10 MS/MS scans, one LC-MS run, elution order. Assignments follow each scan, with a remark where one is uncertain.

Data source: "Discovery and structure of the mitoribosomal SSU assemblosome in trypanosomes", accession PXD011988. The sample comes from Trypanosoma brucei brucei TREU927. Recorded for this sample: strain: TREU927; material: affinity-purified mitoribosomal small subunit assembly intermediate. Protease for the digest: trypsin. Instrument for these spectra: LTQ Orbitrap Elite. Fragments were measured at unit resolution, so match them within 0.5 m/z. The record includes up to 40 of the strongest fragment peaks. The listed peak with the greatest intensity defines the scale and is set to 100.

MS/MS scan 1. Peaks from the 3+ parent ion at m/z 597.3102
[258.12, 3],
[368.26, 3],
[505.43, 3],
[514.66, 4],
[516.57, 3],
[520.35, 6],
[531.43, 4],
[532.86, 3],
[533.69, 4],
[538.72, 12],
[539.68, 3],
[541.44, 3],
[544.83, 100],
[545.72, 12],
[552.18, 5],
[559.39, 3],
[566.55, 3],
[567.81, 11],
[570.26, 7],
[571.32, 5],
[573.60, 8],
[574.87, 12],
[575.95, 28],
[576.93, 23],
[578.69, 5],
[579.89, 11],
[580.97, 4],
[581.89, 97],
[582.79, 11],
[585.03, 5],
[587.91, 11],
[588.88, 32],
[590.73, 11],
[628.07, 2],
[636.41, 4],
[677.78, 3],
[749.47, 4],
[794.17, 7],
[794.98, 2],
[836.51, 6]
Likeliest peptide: no confident match

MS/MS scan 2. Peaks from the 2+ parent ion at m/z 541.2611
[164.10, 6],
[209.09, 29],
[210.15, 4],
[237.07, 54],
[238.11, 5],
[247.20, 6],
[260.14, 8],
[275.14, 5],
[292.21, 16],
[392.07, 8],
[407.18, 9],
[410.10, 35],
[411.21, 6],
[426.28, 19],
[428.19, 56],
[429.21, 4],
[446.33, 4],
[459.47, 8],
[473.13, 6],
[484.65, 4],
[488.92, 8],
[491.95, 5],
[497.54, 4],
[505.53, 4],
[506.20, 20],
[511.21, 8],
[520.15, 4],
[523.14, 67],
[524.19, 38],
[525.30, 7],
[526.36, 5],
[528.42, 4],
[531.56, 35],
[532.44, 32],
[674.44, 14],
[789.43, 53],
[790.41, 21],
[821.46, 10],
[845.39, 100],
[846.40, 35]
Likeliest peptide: not identified

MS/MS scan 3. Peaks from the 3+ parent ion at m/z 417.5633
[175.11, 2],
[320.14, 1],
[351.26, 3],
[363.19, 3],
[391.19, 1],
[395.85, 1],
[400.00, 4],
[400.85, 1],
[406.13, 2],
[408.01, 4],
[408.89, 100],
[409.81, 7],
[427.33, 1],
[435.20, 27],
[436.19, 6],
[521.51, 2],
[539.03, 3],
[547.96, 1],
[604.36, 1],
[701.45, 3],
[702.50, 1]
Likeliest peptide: YRDPQFIRR (prob. 85%); else something unlisted (prob. 15%)
Modified residues: none
Calculated mass: 1249.6680 Da
Protein match: 50S ribosomal protein L13, putative (Tb04.5E12.380, Q580D5)
Protein's organism: Trypanosoma brucei
Peak annotations:
[175.11, 2] (none),
[320.14, 1] (none),
[351.26, 3] (y(5)-H2O++),
[363.19, 3] (none),
[391.19, 1] (none),
[395.85, 1] (none),
[400.00, 4] (none),
[400.85, 1] (none),
[406.13, 2] (none),
[408.01, 4] (none),
[408.89, 100] (y(6)++),
[409.81, 7] (none),
[427.33, 1] (none),
[435.20, 27] (b(3)),
[436.19, 6] (b(3) iso1),
[521.51, 2] (none),
[539.03, 3] (b(8)++),
[547.96, 1] (none),
[604.36, 1] (none),
[701.45, 3] (none),
[702.50, 1] (none)

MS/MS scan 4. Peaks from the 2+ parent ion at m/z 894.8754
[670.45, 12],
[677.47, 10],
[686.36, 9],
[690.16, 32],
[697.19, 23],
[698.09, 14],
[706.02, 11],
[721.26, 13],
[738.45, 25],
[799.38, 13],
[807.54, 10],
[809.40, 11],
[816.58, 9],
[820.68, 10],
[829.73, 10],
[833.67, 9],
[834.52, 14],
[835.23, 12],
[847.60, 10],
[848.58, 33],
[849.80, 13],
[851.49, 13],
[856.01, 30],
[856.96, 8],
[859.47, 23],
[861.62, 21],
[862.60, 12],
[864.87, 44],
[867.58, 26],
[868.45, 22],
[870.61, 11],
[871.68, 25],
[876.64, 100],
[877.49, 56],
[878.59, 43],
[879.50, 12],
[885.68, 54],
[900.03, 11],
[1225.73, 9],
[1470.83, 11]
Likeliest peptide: no confident match

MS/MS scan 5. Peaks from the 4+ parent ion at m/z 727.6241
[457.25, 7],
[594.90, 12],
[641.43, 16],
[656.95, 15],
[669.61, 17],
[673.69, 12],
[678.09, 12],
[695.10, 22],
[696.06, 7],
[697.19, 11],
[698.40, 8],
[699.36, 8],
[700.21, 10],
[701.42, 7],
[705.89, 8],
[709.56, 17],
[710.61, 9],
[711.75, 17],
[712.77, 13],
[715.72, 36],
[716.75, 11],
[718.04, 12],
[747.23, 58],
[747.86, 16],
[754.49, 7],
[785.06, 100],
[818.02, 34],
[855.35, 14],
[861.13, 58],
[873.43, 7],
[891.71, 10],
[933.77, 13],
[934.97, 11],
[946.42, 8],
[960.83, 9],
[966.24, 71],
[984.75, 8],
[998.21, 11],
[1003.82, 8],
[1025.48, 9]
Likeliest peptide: AGAQEVLGVDVSPHHLGNAEATLSEHLR (prob. 90%)
Modified residues: none
Calculated mass: 2906.4635 Da
Protein match: Methyltransferase domain-containing protein (Tb10.70.5080, Q38BY6)
Protein's organism: Trypanosoma brucei
Peak annotations:
[457.25, 7] (b(5)),
[594.90, 12] (y(16)+++ or b(18)+++),
[641.43, 16] (y(5)),
[656.95, 15] (y(18)+++),
[669.61, 17] (b(7)),
[673.69, 12] (none),
[678.09, 12] (none),
[695.10, 22] (none),
[696.06, 7] (none),
[697.19, 11] (none),
[698.40, 8] (none),
[699.36, 8] (none),
[700.21, 10] (none),
[701.42, 7] (none),
[705.89, 8] (y(13)++),
[709.56, 17] (none),
[710.61, 9] (none),
[711.75, 17] (none),
[712.77, 13] (none),
[715.72, 36] (none),
[716.75, 11] (none),
[718.04, 12] (none),
[747.23, 58] (y(21)+++),
[747.86, 16] (none),
[754.49, 7] (y(6)),
[785.06, 100] (y(22)+++),
[818.02, 34] (y(23)+++),
[855.35, 14] (none),
[861.13, 58] (y(24)+++),
[873.43, 7] (none),
[891.71, 10] (y(16)++ or b(18)++),
[933.77, 13] (none),
[934.97, 11] (none),
[946.42, 8] (y(27)+++),
[960.83, 9] (none),
[966.24, 71] (none),
[984.75, 8] (y(18)++),
[998.21, 11] (none),
[1003.82, 8] (none),
[1025.48, 9] (none)

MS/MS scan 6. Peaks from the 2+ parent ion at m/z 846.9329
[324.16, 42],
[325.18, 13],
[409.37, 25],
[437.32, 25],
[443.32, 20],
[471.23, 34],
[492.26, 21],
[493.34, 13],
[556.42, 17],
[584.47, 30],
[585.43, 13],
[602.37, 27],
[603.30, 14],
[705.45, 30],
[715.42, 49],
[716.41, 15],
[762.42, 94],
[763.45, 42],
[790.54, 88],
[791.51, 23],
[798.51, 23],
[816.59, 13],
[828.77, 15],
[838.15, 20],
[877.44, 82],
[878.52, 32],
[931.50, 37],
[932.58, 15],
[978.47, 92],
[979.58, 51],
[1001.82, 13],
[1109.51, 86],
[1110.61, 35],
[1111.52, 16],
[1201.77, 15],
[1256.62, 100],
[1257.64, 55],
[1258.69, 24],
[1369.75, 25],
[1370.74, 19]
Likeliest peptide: no confident match

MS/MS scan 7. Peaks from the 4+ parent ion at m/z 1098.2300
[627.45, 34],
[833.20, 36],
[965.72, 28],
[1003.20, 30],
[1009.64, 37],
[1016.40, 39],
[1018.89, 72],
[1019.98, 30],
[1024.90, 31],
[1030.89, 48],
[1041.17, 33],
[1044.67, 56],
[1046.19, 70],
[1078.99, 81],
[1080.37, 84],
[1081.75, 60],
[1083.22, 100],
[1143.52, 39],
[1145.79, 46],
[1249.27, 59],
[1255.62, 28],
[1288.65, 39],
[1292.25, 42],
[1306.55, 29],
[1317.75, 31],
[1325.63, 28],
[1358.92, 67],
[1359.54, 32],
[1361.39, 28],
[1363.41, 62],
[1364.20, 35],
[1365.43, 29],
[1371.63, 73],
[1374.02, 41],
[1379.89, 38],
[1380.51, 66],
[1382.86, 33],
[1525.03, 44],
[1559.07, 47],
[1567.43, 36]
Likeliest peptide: no peptide assigned

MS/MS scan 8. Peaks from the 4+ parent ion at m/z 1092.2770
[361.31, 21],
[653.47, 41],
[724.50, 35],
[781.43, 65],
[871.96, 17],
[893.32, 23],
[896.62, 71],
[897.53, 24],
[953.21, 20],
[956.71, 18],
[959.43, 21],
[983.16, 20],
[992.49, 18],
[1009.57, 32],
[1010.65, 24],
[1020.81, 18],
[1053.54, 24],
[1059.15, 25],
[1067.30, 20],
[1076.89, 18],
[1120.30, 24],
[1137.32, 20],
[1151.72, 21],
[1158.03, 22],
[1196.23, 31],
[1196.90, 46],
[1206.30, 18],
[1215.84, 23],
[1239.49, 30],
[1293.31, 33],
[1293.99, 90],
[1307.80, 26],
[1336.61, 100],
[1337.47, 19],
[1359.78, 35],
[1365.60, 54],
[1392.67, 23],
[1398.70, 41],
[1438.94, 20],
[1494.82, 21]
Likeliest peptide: ISHLC(cam)TPTELGMIAEGAEALSC(cam)NRFDLADALIDGAYESVR (prob. 60%); else something unlisted (prob. 40%)
Peak annotations:
[361.31, 21] (y(3)),
[653.47, 41] (y(5)),
[724.50, 35] (y(6)),
[781.43, 65] (y(7)),
[871.96, 17] (none),
[893.32, 23] (none),
[896.62, 71] (y(8)),
[897.53, 24] (y(8) iso1),
[953.21, 20] (none),
[956.71, 18] (none),
[959.43, 21] (none),
[983.16, 20] (none),
[992.49, 18] (y(9)-NH3),
[1009.57, 32] (y(9)),
[1010.65, 24] (y(9) iso1),
[1020.81, 18] (none),
[1053.54, 24] (y(29)+++),
[1059.15, 25] (none),
[1067.30, 20] (none),
[1076.89, 18] (none),
[1120.30, 24] (b(31)+++),
[1137.32, 20] (none),
[1151.72, 21] (none),
[1158.03, 22] (b(32)+++),
[1196.23, 31] (b(33)+++),
[1196.90, 46] (none),
[1206.30, 18] (none),
[1215.84, 23] (none),
[1239.49, 30] (none),
[1293.31, 33] (y(23)++),
[1293.99, 90] (none),
[1307.80, 26] (none),
[1336.61, 100] (none),
[1337.47, 19] (none),
[1359.78, 35] (none),
[1365.60, 54] (none),
[1392.67, 23] (none),
[1398.70, 41] (none),
[1438.94, 20] (none),
[1494.82, 21] (none)

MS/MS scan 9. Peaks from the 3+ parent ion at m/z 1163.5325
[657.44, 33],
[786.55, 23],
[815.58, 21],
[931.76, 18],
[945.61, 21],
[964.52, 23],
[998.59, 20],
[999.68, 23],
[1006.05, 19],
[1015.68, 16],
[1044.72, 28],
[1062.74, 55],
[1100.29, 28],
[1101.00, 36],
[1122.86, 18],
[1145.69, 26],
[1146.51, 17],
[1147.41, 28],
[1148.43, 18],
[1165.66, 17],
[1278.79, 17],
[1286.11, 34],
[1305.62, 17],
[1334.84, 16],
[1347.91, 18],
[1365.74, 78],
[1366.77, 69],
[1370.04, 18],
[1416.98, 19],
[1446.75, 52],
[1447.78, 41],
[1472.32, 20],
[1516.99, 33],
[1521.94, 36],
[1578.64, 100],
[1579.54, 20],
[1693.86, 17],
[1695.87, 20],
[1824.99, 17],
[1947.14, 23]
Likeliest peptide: TASTVQNLFNEQISC(cam)MEGISSFEEEPLIEGE (prob. 90%)
Modified residues: carbamidomethylation on C15
Calculated mass: 3487.5647 Da
Protein match: Uncharacterized protein (Tb11.01.6285, Q381W9)
Protein's organism: Trypanosoma brucei
Peak annotations:
[657.44, 33] (y(6)),
[786.55, 23] (y(7)),
[815.58, 21] (b(8)),
[931.76, 18] (none),
[945.61, 21] (b(9)-NH3),
[964.52, 23] (none),
[998.59, 20] (none),
[999.68, 23] (none),
[1006.05, 19] (b(18)++),
[1015.68, 16] (none),
[1044.72, 28] (y(9)),
[1062.74, 55] (b(19)++),
[1100.29, 28] (none),
[1101.00, 36] (none),
[1122.86, 18] (none),
[1145.69, 26] (none),
[1146.51, 17] (none),
[1147.41, 28] (none),
[1148.43, 18] (none),
[1165.66, 17] (none),
[1278.79, 17] (y(11)),
[1286.11, 34] (none),
[1305.62, 17] (none),
[1334.84, 16] (none),
[1347.91, 18] (none),
[1365.74, 78] (y(12)),
[1366.77, 69] (y(12) iso1),
[1370.04, 18] (none),
[1416.98, 19] (b(25)++),
[1446.75, 52] (b(13)),
[1447.78, 41] (b(13) iso1),
[1472.32, 20] (none),
[1516.99, 33] (none),
[1521.94, 36] (b(27)++),
[1578.64, 100] (b(28)++),
[1579.54, 20] (none),
[1693.86, 17] (b(15)),
[1695.87, 20] (none),
[1824.99, 17] (b(16)),
[1947.14, 23] (none)

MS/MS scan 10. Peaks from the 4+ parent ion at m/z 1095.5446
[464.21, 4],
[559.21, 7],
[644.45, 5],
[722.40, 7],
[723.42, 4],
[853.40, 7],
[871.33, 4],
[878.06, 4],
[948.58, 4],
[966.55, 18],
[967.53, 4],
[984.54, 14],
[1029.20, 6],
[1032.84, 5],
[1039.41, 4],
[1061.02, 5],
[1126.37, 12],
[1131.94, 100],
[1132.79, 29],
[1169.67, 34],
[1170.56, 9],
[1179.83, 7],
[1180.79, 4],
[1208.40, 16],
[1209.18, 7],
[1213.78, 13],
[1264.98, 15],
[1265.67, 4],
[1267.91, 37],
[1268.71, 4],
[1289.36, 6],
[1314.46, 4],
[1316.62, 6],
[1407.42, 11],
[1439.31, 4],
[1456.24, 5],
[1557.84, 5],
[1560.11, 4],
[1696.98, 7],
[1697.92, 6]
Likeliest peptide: unassigned